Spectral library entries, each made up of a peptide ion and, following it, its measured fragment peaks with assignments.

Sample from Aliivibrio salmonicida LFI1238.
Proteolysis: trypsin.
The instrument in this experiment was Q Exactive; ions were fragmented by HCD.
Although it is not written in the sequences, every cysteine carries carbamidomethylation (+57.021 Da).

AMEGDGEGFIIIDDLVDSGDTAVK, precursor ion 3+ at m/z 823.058
173.092 5 (internal-TA)
175.090 19 (a2)
175.119 6
185.165 7
187.071 6 (internal-EG)
199.180 19 (internal-II-28)
201.123 14 (y4-17^2)
203.066 5 (internal-DS)
203.085 15 (b2)
227.175 15 (internal-II)
229.118 16 (internal-ID)
231.061 5 (internal-DD)
244.093 6 (internal-GEG)
246.181 18 (y2)
260.087 5 (internal-DSG)
276.167 8
302.098 6 (internal-EGD)
317.218 14 (y3)
318.181 8 (internal-GFI)
327.130 5
332.127 5 (b3)
342.202 8 (internal-IID)
344.145 49 (internal-IDD)
375.113 6 (internal-DSGD)
414.161 8
418.266 32 (y4)
432.173 7
443.214 8 (internal-DDLV)
444.211 5
457.229 20 (internal-IIDD)
504.177 6 (b5)
529.189 12
533.292 7 (y5)
547.200 16
590.314 25 (y6)
625.294 14
628.259 7
646.269 11
672.227 5 (b7-18)
674.240 9
677.346 48 (y7)
690.240 7 (b7)
696.331 15
747.263 6 (b8)
774.358 8 (y8-18)
787.323 6
792.372 100 (y8)
805.338 5
859.393 24
876.313 13 (b9-18)
891.441 69 (y9)
894.329 24 (b9)
989.399 16 (b10-18)
1004.526 11 (y10)
1007.413 33 (b10)
1072.508 6
1102.480 9 (b11-18)
1119.552 13 (y11)
1120.503 15 (b11)
1121.491 11
1216.565 5 (y12-18)
1234.580 27 (y12)
1347.664 13 (y13)
1463.635 8 (b14)
Confidence in the match: 99%

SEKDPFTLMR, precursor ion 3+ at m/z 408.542
86.097 52 (imm(L/I))
88.040 3 (imm(D))
102.055 5 (imm(E))
104.053 10 (imm(M))
110.072 11
115.087 9
116.071 5
120.081 100 (imm(F))
126.055 5
129.102 36
130.086 5
136.076 11
147.113 6
154.050 7
157.133 5
158.092 5 (y1-17)
158.100 4
169.133 4
171.076 6
173.128 3
174.069 4
175.119 37 (y1)
183.149 5
187.144 12 (internal-TL-28)
189.087 18 (a2)
197.128 4 (internal-TL-18)
198.124 4
203.121 11
211.144 3
213.087 3 (internal-DP)
215.139 6 (internal-TL)
217.082 10 (b2)
217.134 10 (internal-PF-28)
223.134 3
226.118 8
228.134 3
231.115 3
240.134 4
244.129 6 (internal-KD)
245.129 8 (internal-PF)
272.171 23
289.133 12 (y2-17)
306.159 25 (y2)
338.669 11
341.182 3 (internal-KDP)
345.176 3 (b3)
373.704 7 (y6-18^2)
419.243 27 (y3)
442.193 11 (b4-18)
460.203 21 (b4)
460.252 3
476.265 3
479.187 7
488.250 3 (internal-KDPF)
520.291 42 (y4)
539.244 3 (b5-18)
557.256 9 (b5)
562.250 5
585.372 7
649.348 5 (y5-18)
667.359 3 (y5)
704.322 4 (b6)
746.400 6 (y6-18)
764.412 3 (y6)
Confidence in the match: 99%

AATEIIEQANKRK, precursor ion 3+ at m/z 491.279
102.055 16 (imm(E))
110.072 35
115.087 30 (a2)
120.081 92
128.071 4
129.102 100 (y1-18)
130.086 33 (y1-17)
136.076 6
143.081 26 (b2)
146.060 6
147.113 44 (y1)
169.133 5
171.149 4
173.092 11
175.119 14
185.092 5
185.165 4
191.118 14
197.128 13
199.108 4
199.180 5
203.102 11
212.102 5
213.087 11
215.139 16
231.097 29
243.134 4
258.144 5
301.681 4
331.864 4
333.679 6
344.180 6 (internal-TEI)
355.161 5 (b4-18)
363.721 5
372.728 5 (y6^2)
377.201 4
379.900 10
437.249 4 (y7^2)
457.220 4
458.254 4
470.592 4
485.277 7 (prec-18^3)
486.597 5
493.790 12 (y8^2)
494.290 13 (y8^2 M+1)
498.223 6
520.212 6
550.332 42 (y9^2)
594.312 5
614.347 5
614.854 12 (y10^2)
621.294 4
625.811 4
629.330 6
665.376 17 (y11^2)
670.371 4
673.350 17
686.343 11
744.447 5 (y6)
745.393 4
833.413 4
873.483 7 (y7)
986.575 4 (y8)
1237.450 4
Confidence in the match: 99%